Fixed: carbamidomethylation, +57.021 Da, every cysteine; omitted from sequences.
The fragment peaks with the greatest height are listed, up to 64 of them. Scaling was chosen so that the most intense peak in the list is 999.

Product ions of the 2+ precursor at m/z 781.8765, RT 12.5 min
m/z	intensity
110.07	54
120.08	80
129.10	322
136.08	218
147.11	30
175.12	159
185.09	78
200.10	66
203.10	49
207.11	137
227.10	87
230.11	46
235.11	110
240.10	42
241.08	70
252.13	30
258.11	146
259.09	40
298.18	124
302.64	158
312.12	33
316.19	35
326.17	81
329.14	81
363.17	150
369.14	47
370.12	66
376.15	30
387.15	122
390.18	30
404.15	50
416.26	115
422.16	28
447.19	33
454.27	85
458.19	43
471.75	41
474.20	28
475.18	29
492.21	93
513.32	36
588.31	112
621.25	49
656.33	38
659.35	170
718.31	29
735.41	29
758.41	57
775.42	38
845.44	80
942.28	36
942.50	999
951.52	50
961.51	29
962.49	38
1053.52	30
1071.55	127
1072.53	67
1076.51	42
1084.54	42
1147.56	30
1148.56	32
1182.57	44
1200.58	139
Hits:
1) YAQEEPSVAGDQLR [99%]
Backbone bonds with an ion: 10 of 13
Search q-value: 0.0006
Source protein: starch synthase (LOC100825259, I1J204)
Position in protein: 337-350
Protein's organism: Brachypodium distachyon
Neutral mass: 1561.738 Da
Labelled peaks: 136.08 = imm Y, 175.12 = y1+, 185.09 = int(PS), 200.10 = int(AQ), 207.11 = a2+, 227.10 = int(EP), 230.11 = int(QE-CO), 235.11 = b2+, 240.10 = int(QE-H2O), 241.08 = int(EE-H2O), 258.11 = int(QE), 259.09 = int(EE), 329.14 = int(AQE), 363.17 = b3+, 369.14 = int(QEE-H2O), 387.15 = int(QEE), 416.26 = y3+, 458.19 = int(AQEE), 471.75 = y9++, 474.20 = b4-H2O+, 475.18 = b4-NH3+, 492.21 = b4+, 588.31 = y5+, 621.25 = b5+, 659.35 = y6+, 718.31 = b6+, 758.41 = y7+, 845.44 = y8+, 942.50 = y9+, 1053.52 = y10-H2O+, 1071.55 = y10+, 1182.57 = y11-H2O+, 1200.58 = y11+

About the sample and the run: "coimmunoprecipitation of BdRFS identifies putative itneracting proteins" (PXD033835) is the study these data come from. The biological material was derived from Brachypodium distachyon. The study looks for proteins that interact with the Brachypodium distachyon Regulator of Stress and Flowering protein (BdRFS) in healthy leaf tissue. An N-terminally His-SUMO-tagged BdRFS, truncated by its first 45 residues to make it soluble, was used as bait for co-immunoprecipitation, and the eluted proteins were identified by LC-MS/MS. Experimental condition: material: leaf; health: healthy; extract: co-immunoprecipitation eluate, in-gel trypsin digest. The proteins were cleaved with trypsin. Run on Q Exactive HF, fragmented with HCD.